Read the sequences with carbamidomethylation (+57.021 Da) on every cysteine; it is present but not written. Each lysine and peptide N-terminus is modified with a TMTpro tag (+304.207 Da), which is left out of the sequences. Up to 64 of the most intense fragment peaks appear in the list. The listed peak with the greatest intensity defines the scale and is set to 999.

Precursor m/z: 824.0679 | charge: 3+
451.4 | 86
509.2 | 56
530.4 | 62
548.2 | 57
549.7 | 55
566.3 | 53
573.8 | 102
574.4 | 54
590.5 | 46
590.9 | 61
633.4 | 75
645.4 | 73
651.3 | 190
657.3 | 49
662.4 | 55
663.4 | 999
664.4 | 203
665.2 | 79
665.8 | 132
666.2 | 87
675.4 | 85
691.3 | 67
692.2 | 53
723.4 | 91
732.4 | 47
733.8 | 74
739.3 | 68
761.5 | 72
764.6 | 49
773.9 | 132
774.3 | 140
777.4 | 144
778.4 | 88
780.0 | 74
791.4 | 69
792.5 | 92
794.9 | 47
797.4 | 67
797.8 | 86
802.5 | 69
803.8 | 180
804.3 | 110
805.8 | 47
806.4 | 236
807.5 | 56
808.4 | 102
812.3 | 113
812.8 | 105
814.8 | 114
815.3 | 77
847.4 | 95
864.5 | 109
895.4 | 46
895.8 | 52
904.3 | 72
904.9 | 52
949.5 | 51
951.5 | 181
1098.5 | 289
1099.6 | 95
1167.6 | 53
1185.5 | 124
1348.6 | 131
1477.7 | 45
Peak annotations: 566.3 (y2); 663.4 (y3); 777.4 (y4); 864.5 (y5); 590.5 (b3); 691.3 (b4); 951.5 (b6); 1098.5 (b7); 1185.5 (b8); 1348.6 (b9); 1477.7 (b10); 739.3 (b10^2+); 803.8 (b11^2+); 904.3 (b13^2+); 645.4 (y3-H2O); 1167.6 (b8-H2O); 665.8 (b9-H2O^2+); 794.9 (b11-H2O^2+); 895.4 (b13-H2O^2+); 792.5 (a5); 847.4 (b12^2+ or y5-NH3); 664.4 (y3 isotope); 778.4 (y4 isotope); 1099.6 (b7 isotope)
Leading candidate: GEVTEMFSYEESNPKD 99%
Formula: C95[13C]14H166N20[15N]4O38S | Monoisotopic mass: 2469.1867 Da | Error: -1.9 ppm | Explained intensity: 51% | Backbone bonds with an ion: 11 of 15 | Protein match: Signal peptide peptidase (HM13, Q8TCT9) | Residues: 338-353 | Precursor neutral mass: 2469.182 Da | Specificity: one end was not made by the enzyme

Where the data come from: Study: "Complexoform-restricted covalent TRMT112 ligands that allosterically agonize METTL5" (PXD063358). The sample analysed here came from Homo sapiens. The sample: strain: Ramos; material: cells; extract: streptavidin enrichment of probe-labelled proteins (protein-directed ABPP); method: TMT multiplex, MS3, Orbitrap; multiplexed conditions: DMSO or competitors FWG-1A, FWG-1B, FWG-2A, FWG-2B (50 µM, 3 h) followed by alkyne probes FWG-3A, FWG-3B, FWG-4A, FWG-4B (10 µM, 1 h); fraction: 05. The proteins had been digested by trypsin. Ion dissociation was performed by CID. Fragment masses are of low resolution, good to about 0.5 m/z.